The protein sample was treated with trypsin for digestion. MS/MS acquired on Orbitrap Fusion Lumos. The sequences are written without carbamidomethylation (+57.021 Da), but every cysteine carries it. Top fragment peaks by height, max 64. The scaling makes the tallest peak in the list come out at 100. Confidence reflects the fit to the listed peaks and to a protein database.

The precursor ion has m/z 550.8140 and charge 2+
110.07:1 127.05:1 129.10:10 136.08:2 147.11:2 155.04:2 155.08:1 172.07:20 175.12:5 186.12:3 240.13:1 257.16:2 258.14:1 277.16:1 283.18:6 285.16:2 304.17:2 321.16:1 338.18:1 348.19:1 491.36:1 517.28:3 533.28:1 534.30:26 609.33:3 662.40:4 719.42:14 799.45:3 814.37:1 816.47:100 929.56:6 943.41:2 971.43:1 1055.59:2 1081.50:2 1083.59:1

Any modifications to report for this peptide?
Modifications to report: none.

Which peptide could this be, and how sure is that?
GNLPGKPVYR
How sure: 0.99

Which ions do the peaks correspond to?
* 136.08 = Imm-Y
* 155.04 = b(2)-NH3
* 155.08 = internal PG
* 172.07 = b(2)
* 175.12 = y(1)
* 186.12 = internal GK
* 257.16 = a(3)
* 283.18 = internal PGK
* 285.16 = b(3)
* 321.16 = y(2)-NH3
* 338.18 = y(2)
* 517.28 = y(4)-NH3
* 534.30 = y(4)
* 662.40 = y(5)
* 719.42 = y(6)
* 799.45 = y(7)-NH3
* 816.47 = y(7)
* 929.56 = y(8)

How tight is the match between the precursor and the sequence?
Calculation gives m/z 550.8142, hence an error of -0.3 ppm.

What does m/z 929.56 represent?
The signal at m/z 929.56 is annotated y(8): the last 8 residues (LPGKPVYR), charge 1+.

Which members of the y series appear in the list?
y1, y2, y4, y5, y6, y7 and y8.

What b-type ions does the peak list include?
b2 and b3.